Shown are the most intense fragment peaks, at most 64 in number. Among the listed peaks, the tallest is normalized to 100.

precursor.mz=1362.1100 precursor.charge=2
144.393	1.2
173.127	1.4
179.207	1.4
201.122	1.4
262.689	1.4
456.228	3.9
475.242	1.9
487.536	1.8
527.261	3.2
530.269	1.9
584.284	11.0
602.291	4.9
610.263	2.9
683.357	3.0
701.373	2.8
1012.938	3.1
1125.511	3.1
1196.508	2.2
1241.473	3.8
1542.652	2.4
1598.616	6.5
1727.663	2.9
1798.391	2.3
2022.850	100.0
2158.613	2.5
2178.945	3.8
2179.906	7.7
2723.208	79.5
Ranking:
1. SIMAAAGVPVVEGYHGEDQSDQC[Cysteinyl]LK, low
Neutral mass: 2722.205 Da
Annotated peaks: a2 = 173.127; b2 = 201.122; b5-H2O = 456.228; b6-H2O = 527.261; b7-H2O = 584.284; b7 = 602.291; y4 = 610.263; b8-H2O = 683.357; b8 = 701.373; y20^2 = 1125.511; y22^2 = 1196.508; y10 = 1241.473; y13 = 1598.616; y14 = 1727.663; y17 = 2022.850; y19 = 2178.945; precursor = 2723.208

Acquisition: The origin of the sample is Homo sapiens. The study develops a BioID proximity-labelling design for endogenous p53 in which a T2A-BirA* module is knocked into the TP53 locus and a base editor converts T2A cleavage into a p53-BirA* fusion, giving isogenic control and bait populations. Endogenous-design samples are compared with forced overexpression of p53-BirA* and parental controls by label-free quantification after doxorubicin treatment, in biological triplicate. Conditions of this sample: strain: HCT116; material: cells; treatment: doxorubicin and biotin; dose: doxorubicin 1 µM; biotin 50 µM; time: 24 h; medium: McCoy's 5A with dialyzed FBS; extract: streptavidin enrichment of biotinylated proteins. Peptides were produced with trypsin as the protease. Note that the instrument was Q Exactive. Multiply charged fragments may be listed at their singly charged m/z, since the data were charge-deconvoluted.